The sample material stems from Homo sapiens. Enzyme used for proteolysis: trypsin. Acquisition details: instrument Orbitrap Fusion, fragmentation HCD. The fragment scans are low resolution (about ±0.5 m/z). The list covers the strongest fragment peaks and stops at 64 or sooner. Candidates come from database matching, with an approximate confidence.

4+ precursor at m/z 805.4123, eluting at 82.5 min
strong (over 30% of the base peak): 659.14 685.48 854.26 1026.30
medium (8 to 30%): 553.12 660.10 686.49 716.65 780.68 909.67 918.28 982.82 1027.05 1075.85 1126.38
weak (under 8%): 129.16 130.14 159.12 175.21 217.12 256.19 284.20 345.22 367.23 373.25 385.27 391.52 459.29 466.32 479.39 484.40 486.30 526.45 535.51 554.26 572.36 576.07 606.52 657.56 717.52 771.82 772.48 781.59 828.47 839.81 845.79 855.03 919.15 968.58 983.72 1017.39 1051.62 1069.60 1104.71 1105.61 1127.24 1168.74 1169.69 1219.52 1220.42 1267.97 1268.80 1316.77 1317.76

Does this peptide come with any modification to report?
Modifications to report: none.

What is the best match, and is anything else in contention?
KASGDLIPWTVSEQFQDPDFGGLSGGRVVR [very strong, 99%]

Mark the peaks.
159.12: imm W; 175.21: y1; 373.25: y3; 459.29: b5; 479.39: y10^2; 535.51: b10^2; 553.12: y11^2; 572.36: b6; 659.14: y13^2; 685.48: b7; 686.49: b7+i; 716.65: y14^2; 780.68: y15^2; 854.26: y16^2; 918.28: y17^2; 968.58: b9; 982.82: y18^2 or b28^3; 1026.30: y19^2; 1051.62: b10-18; 1069.60: b10; 1075.85: y20^2; 1104.71: y11; 1105.61: y11+i; 1126.38: y21^2; 1168.74: b11; 1169.69: b11+i; 1316.77: y13; 1317.76: y13+i

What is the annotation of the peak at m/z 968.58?
The m/z 968.58 peak is b9, meaning the first 9 residues (KASGDLIPW), charge 1+.